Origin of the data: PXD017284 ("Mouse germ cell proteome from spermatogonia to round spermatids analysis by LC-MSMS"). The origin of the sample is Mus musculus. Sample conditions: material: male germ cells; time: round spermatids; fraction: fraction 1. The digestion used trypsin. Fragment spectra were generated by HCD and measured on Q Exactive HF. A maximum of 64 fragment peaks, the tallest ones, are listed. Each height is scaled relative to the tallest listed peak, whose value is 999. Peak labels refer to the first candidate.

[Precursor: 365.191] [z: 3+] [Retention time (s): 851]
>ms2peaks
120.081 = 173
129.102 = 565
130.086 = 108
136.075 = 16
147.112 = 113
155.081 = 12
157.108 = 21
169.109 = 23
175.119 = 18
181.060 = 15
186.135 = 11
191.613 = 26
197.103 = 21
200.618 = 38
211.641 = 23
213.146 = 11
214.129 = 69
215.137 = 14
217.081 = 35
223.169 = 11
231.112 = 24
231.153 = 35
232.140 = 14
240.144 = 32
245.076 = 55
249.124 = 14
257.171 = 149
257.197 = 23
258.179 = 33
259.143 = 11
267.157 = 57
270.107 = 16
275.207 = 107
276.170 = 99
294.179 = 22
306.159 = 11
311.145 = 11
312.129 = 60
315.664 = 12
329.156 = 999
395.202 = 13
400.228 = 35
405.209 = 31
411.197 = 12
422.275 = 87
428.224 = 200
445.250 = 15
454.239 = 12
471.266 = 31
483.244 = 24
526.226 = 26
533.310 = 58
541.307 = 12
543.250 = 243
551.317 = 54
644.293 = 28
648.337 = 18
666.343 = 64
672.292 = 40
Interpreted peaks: 120.081 (imm F), 129.102 (y1-H2O), 130.086 (y1-NH3), 147.112 (y1), 186.135 (a2), 197.103 (b2-NH3), 211.641 (y3^2+), 214.129 (b2), 217.081 (int DE-CO), 245.076 (int DE), 257.197 (y2-H2O), 258.179 (y2-NH3), 267.157 (y4-H2O^2+), 275.207 (y2), 276.170 (int FK), 311.145 (b3-H2O), 312.129 (b3-NH3), 329.156 (b3), 400.228 (a4), 405.209 (int EFK), 411.197 (b4-NH3), 422.275 (y3), 428.224 (b4), 526.226 (b5-NH3), 533.310 (y4-H2O), 543.250 (b5), 551.317 (y4), 648.337 (y5-H2O), 666.343 (y5), 672.292 (b6)
Assignment: RGDVDEFKK
P(correct): 0.99
Next best: none close
Mods: none
Chemical formula: C47H76N14O16
Matched intensity: 83%
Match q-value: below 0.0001
Source protein: Protein FAM118B (Fam118b, Q8C569)
Protein positions: 280-288
Protein's organism: Mus musculus